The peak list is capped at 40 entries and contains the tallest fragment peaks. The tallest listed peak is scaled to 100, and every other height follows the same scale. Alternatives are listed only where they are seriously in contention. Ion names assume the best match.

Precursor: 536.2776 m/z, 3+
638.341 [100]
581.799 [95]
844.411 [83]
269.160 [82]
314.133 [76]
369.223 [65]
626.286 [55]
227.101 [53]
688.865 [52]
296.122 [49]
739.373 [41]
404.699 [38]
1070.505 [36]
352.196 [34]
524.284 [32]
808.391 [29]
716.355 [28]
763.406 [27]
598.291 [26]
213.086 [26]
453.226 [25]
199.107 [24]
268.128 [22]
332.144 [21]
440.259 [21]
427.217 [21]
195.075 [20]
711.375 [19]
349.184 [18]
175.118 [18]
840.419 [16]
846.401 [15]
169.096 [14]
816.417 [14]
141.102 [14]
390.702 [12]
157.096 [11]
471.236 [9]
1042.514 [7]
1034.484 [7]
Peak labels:
- y1 +R, 175.118
- y3 +PP, 369.223
- y4 +A, 440.259
- y5^2 +P, 269.160
- y7 +PE, 763.406
- y9^2 +RQ, 524.284
- y10^2 +D, 581.799
- y11^2 +L, 638.341
- y12^2 +T, 688.865
- b3 +[Acetyl]-STT, 332.144
- b6 +LDR, 716.355
- b7 +Q, 844.411
- b8^2 +P, 471.236
- b9 +E, 1070.505
- y3-17, 352.196
- b2-18, 213.086
- b3-18, 314.133
- b4-18, 427.217
- a7, 816.417
- a9, 1042.514
- int(PA-28), 141.102
- int(PA), 169.096
- int(PE-28), 199.107
- int(PE), 227.101
Match: [Acetyl]-STTLDRQPEPAPPR
Match probability: 99%
PTMs: acetylation on the N-terminus | Calculated mass: 1605.8111 Da | Error: -0.1 ppm | Cleavages seen: 11 of 13 | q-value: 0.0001 | Source protein: Aerobic C4-dicarboxylate transport protein (MSMEG_5302, A0R310) | Taxon: Mycolicibacterium smegmatis | Observed mass: 1605.811 Da

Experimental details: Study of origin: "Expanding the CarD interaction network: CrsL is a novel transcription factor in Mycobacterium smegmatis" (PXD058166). The biological material was derived from Mycolicibacterium smegmatis. FLAG pull-downs were used to find interaction partners of the essential transcription factor CarD and of ApeB in Mycobacterium smegmatis. Eluates from CarD-FLAG, ApeB-FLAG and untagged wild-type strains were analysed at exponential and stationary growth phase, one run each. Recorded for this sample: material: cells; genotype: ApeB-FLAG; treatment: anhydrotetracycline induction; dose: 10 ng/mL anhydrotetracycline; time: stationary phase (24 h); medium: Middlebrook 7H9 with 0.2% glycerol and 0.05% Tween 80; extract: anti-FLAG immunoprecipitation eluate. Digestion: trypsin. Instrument = Orbitrap Fusion Lumos; fragmentation = HCD.